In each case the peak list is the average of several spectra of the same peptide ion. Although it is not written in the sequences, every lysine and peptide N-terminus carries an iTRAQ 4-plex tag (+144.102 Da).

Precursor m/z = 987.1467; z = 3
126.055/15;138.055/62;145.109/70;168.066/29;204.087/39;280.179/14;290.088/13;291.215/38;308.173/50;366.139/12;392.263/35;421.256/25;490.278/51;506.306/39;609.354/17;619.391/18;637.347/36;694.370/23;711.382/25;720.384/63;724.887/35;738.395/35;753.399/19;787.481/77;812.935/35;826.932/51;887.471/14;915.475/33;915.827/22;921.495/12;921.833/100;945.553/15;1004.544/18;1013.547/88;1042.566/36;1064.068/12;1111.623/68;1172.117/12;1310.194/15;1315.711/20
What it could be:
* YLS(ph)FTPPEKDGFPS(ph)GTPALNTK [0.70]
* YLSFT(ph)PPEKDGFPS(ph)GTPALNTK [0.15]
* YLS(ph)FTPPEKDGFPSGT(ph)PALNTK [0.10]
Taxon: Mus musculus
Annotated peaks, taking the likeliest candidate:
tag ion	145.109
a1	280.179
y1	291.215
b1	308.173
y2	392.263
b2	421.256
b3-H3PO4	490.278
y3	506.306
y4	619.391
b4-H3PO4	637.347
int. PPEKD	711.382
b10-H3PO4++	724.887
b5-H3PO4	738.395
b11-H3PO4++	753.399
y6	787.481
b12-H3PO4++	826.932
y8	945.553
y17-H3PO4++	1013.547
y18-H3PO4++	1064.068
y10-H3PO4	1111.623
y12-H3PO4	1315.711

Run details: Taxonomy: Mus musculus. The data were collected using HCD fragmentation.